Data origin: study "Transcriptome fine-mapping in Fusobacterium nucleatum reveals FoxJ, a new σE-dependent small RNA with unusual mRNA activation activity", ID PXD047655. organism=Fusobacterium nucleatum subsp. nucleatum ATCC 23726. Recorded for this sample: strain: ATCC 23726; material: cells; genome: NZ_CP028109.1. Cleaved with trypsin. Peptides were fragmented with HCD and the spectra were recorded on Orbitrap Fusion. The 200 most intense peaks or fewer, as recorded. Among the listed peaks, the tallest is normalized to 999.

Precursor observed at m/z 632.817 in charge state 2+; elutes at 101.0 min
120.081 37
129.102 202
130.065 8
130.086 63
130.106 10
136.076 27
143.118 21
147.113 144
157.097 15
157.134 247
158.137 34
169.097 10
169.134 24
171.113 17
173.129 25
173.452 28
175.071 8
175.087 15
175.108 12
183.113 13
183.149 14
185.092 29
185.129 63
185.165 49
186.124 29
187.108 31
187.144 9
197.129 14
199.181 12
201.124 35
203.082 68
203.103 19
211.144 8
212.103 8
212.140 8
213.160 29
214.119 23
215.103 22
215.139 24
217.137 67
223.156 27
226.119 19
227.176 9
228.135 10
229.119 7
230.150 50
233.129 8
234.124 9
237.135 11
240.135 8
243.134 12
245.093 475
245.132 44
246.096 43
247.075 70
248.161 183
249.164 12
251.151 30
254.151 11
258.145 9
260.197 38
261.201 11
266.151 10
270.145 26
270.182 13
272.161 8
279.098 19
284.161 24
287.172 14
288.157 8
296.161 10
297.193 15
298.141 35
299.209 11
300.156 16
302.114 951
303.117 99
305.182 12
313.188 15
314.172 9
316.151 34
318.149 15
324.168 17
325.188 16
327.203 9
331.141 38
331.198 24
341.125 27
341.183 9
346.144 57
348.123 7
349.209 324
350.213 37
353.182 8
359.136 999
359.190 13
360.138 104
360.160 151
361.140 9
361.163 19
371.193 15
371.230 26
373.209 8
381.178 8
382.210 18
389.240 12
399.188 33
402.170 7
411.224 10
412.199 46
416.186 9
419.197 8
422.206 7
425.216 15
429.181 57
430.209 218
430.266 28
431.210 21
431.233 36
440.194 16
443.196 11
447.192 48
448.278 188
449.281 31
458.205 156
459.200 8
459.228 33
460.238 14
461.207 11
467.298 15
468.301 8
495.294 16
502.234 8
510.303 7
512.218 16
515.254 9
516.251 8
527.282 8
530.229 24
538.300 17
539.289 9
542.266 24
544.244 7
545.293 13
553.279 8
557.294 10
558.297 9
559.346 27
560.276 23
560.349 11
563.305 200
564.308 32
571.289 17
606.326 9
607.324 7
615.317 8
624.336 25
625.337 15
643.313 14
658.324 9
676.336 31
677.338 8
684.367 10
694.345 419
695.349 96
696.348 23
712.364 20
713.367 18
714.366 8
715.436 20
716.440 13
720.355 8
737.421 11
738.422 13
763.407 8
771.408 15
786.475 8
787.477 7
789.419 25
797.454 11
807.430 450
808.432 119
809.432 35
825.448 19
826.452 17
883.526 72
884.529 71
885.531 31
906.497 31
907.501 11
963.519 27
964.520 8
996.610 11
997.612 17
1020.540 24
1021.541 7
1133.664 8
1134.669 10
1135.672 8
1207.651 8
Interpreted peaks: 147.113 is y(1) +K, 248.161 is y(2) +T, 349.209 is y(3) +T, 448.278 is y(4) +V, 563.305 is y(5) +D, 694.345 is y(6) +M, 807.430 is y(7) +I, 906.497 is y(8) +V, 963.519 is y(9) +G, 1020.540 is y(10) +G, 245.093 is b(2) +FN[Ammonia-loss], 302.114 is b(3) +G, 359.136 is b(4) +G, 458.205 is b(5) +V, 571.289 is b(6) +I, 129.102 is y(1)-H2O, 130.086 is y(1)-NH3, 230.150 is y(2)-H2O, 331.198 is y(3)-H2O, 430.266 is y(4)-H2O, 545.293 is y(5)-H2O, 676.336 is y(6)-H2O, 789.419 is y(7)-H2O, 341.125 is b(4)-H2O, 440.194 is b(5)-H2O, 553.279 is b(6)-H2O, 331.141 is a(4), 430.209 is a(5), 157.097 is internal-GV, 173.129 is internal-VT-CO, 175.108 is internal-TT-CO, 183.113 is internal-VT-H2O, 185.092 is internal-TT-H2O, 185.165 is internal-VI-CO, 187.108 is internal-DV-CO, 201.124 is internal-VT, 203.103 is internal-TT, 213.160 is internal-VI, 214.119 is internal-GGV, 215.103 is internal-DV, 217.137 is internal-IM-CO, 245.132 is internal-IM, 247.075 is internal-MD, 270.182 is internal-GVI, 298.141 is internal-DVT-H2O, 316.151 is internal-DVT, 327.203 is internal-GGVI, 346.144 is internal-MDV, 360.160 is internal-IMD, 447.192 is internal-MDVT, 459.228 is internal-VIMD, 120.081 is immonium F, 130.106 is y(1)-H2O isotope, 246.096 is b(2) isotope, 249.164 is y(2) isotope, 303.117 is b(3) isotope, 350.213 is y(3) isotope, 360.138 is b(4) isotope, 361.140 is b(4) 2nd isotope, 361.163 is internal-IMD isotope, 431.210 is a(5) isotope, 449.281 is y(4) isotope, 564.308 is y(5) isotope, 677.338 is y(6)-H2O isotope, 695.349 is y(6) isotope, 696.348 is y(6) 2nd isotope, 808.432 is y(7) isotope, 809.432 is y(7) 2nd isotope, 907.501 is y(8) isotope, 964.520 is y(9) isotope, 1021.541 is y(10) isotope
Sequence: FN[Ammonia-loss]GGVIMDVTTK
Conf.: 0.75
Other contenders: something else, 0.25
Observed mass: 1263.619 Da